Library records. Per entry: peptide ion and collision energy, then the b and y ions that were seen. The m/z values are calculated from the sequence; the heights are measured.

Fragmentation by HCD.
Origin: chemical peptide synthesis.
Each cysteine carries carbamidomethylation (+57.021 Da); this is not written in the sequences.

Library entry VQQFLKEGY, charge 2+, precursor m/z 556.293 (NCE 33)
182.081	29	y1
228.134	100	b2
239.103	16	y2
305.166	1	y5²⁺
356.193	24	b3
368.145	6	y3
378.700	6	y6²⁺
442.729	1	y7²⁺
465.756	1	b8²⁺
496.240	93	y4
503.261	6	b4
506.759	4	y8²⁺
609.324	43	y5
616.345	2	b5
756.393	37	y6
873.483	2	b7
884.451	27	y7
930.504	2	b8
1012.510	2	y8

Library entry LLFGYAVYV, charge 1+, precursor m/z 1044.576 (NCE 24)
227.175	1	b2
281.150	3	y2
374.244	1	b3
380.218	1	y3
431.265	3	b4
451.255	2	y4
594.329	15	b5
614.318	3	y5
665.366	52	b6
671.340	2	y6
764.434	100	b7
818.408	9	y7
927.497	40	b8

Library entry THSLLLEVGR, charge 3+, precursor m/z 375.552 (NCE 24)
166.108	4	y3²⁺
175.119	10	y1
230.629	1	y4²⁺
232.140	39	y2
239.114	13	b2
276.661	1	b5²⁺
287.171	6	y5²⁺
326.146	9	b3
331.209	73	y3
333.203	1	b6²⁺
439.230	39	b4
460.251	100	y4
552.314	79	b5
573.336	26	y5
665.398	17	b6
794.441	6	b7

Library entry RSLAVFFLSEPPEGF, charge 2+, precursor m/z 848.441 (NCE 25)
166.086	1	y1
223.108	1	y2
244.140	1	b2
357.224	1	b3
411.237	1	b7²⁺
428.262	2	b4
449.203	7	y4
467.779	1	b8²⁺
511.295	1	b9²⁺
527.330	9	b5
546.256	100	y5
575.816	1	b10²⁺
624.343	1	b11²⁺
672.869	1	b12²⁺
674.398	6	b6
675.298	3	y6
737.390	1	b13²⁺
762.330	3	y7
765.901	2	b14²⁺
821.467	8	b7
875.415	3	y8
934.551	11	b8
1021.583	7	b9
1150.625	71	b10
1169.551	1	y10
1247.678	3	b11
1473.774	1	b13
1530.795	1	b14

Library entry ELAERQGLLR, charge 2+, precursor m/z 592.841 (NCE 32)
175.119	89	y1
243.134	25	b2
288.203	11	y2
314.171	5	b3
371.738	51	y6²⁺
401.287	3	y3
436.259	3	y7²⁺
458.309	19	y4
471.778	9	y8²⁺
528.320	100	y9²⁺
586.367	35	y5
599.315	15	b5
727.373	3	b6
784.395	9	b7
897.479	29	b8
1010.563	51	b9

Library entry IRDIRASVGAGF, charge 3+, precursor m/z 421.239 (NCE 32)
166.086	85	y1
223.108	33	y2
270.192	3	b2
294.145	1	y3
327.706	4	b5²⁺
363.224	1	b6²⁺
385.219	17	b3
406.741	9	b7²⁺
456.275	6	b8²⁺
484.785	78	b9²⁺
498.303	2	b4
520.304	54	b10²⁺
548.815	100	b11²⁺
654.405	1	b5
764.405	1	y8
968.564	3	b9

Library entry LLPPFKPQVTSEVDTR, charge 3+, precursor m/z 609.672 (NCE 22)
175.119	1	y1
227.175	22	b2
276.167	21	y2
324.228	1	b3
391.194	1	y3
404.196	1	y7²⁺
490.262	1	y4
566.286	1	y10²⁺
619.305	1	y5
630.333	1	y11²⁺
703.867	2	y12²⁺
706.337	2	y6
752.394	20	y13²⁺
800.920	100	y14²⁺
807.384	2	y7
1131.564	1	y10

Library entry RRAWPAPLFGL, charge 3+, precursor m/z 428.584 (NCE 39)
132.102	76	y1
189.123	48	y2
285.667	19	b4²⁺
334.193	18	b5²⁺
369.712	87	b6²⁺
418.238	100	b7²⁺
474.780	27	b8²⁺
570.326	12	b4
738.416	16	b6
835.469	10	b7

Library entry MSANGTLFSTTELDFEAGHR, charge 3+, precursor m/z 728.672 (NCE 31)
175.119	26	y1
219.080	39	b2
220.622	1	y4²⁺
290.117	9	b3
312.178	9	y2
358.677	7	y6²⁺
369.199	31	y3
404.160	7	b4
416.191	5	y7²⁺
440.236	52	y4
461.181	2	b5
472.733	8	y8²⁺
537.254	7	y9²⁺
562.229	2	b6
569.279	40	y5
587.778	8	y10²⁺
638.302	14	y11²⁺
675.313	5	b7
681.818	20	y12²⁺
716.347	77	y6
755.352	23	y13²⁺
811.894	18	y14²⁺
822.381	5	b8
831.374	100	y7
862.418	5	y15²⁺
890.929	12	y16²⁺
909.413	2	b9
944.458	70	y8
947.950	8	y17²⁺
983.469	5	y18²⁺
1026.985	5	y19²⁺
1073.501	44	y9
1174.549	46	y10
1240.551	2	b12
1275.596	34	y11
1362.628	60	y12
1509.697	31	y13
1622.781	5	y14